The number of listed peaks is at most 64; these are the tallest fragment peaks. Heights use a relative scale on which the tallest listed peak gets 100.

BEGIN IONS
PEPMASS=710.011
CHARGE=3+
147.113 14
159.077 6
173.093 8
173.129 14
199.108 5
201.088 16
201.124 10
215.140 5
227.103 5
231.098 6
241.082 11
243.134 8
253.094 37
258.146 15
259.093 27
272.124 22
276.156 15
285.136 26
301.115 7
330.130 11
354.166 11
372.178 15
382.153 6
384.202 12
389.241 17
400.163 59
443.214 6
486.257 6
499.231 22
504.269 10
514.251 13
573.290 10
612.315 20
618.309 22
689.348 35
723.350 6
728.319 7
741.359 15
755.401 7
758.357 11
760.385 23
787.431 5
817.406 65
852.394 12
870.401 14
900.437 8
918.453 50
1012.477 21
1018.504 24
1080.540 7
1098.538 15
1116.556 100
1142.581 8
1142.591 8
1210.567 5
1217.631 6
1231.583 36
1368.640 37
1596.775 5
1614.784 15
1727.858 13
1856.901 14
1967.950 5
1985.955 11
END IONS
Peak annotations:
147.113: y1
276.156: y2
389.241: y3
504.269: y4
618.309: y5
689.348: y6
817.406: y8
918.453: y9
1116.556: y11
1231.583: y12
758.357: y14++
1614.784: y15
1727.858: y16
1856.901: y17
1985.955: y18
272.124: b3
514.251: b5
760.385: b7
1012.477: b9
1210.567: b11
1368.640: b13
870.401: b17++
258.146: y2-H2O
486.257: y4-H2O
372.178: y7-NH3++
900.437: y9-H2O
1098.538: y11-H2O
1596.775: y15-H2O
1967.950: y18-H2O
159.077: internal TG
173.093: internal AE-CO
199.108: internal PT
201.088: internal AE
215.140: internal EL-CO
231.098: internal EE-CO
241.082: internal EE-H2O
243.134: internal EL
253.094: internal HD
259.093: internal EE
285.136: internal FH
301.115: internal AND
330.130: internal AEE
384.202: internal VFH
400.163: internal FHD
443.214: internal AEEL
499.231: internal VFHD
First choice: AAEELVFHDPTTGAANDIEK, probability 99%
Calculated mass: 2127.0120 Da; Matched intensity: 83%; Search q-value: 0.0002; Protein match: ATP-dependent zinc metalloprotease FtsH (ftsH1, A0ABY3Z1S7); Protein positions: 493-512; Protein's organism: Streptomyces rimosus; Order taken from the database: P10-T11

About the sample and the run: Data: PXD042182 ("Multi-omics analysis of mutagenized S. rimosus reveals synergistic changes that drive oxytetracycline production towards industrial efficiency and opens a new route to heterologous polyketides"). The sample originates from Streptomyces rimosus subsp. rimosus. Sample details: material: cells. Digestion enzyme: trypsin. Which instrument? Q Exactive HF. Fragment peaks have been charge-reduced to 1+ wherever their charge could be determined.